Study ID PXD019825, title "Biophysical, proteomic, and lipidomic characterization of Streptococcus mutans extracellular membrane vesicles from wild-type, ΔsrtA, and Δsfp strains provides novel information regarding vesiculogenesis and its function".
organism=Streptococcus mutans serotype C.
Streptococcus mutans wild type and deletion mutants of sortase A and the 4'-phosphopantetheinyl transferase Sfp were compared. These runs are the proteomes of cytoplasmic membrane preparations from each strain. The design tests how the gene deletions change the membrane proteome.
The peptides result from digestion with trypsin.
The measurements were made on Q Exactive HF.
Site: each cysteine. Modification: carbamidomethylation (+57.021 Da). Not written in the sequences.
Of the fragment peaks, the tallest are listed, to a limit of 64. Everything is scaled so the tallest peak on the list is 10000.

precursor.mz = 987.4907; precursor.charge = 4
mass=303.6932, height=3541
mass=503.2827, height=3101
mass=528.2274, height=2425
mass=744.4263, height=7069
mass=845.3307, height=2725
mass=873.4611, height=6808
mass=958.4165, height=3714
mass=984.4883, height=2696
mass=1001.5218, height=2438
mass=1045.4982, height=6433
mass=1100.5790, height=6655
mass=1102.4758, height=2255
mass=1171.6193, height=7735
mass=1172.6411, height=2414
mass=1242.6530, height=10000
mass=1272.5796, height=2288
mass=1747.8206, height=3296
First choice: KGGVMACNQVGGLSGAFIPVSEDEGMIAAVQEGALNLEK (tentative)
Labelled peaks: 503.2827 (y(4)), 528.2274 (int. PVSED), 744.4263 (y(7)), 873.4611 (y(8)), 984.4883 (y(9)-NH3), 1001.5218 (y(9)), 1045.4982 (b(10)), 1100.5790 (y(10)), 1171.6193 (y(11)), 1242.6530 (y(12)), 1747.8206 (b(18))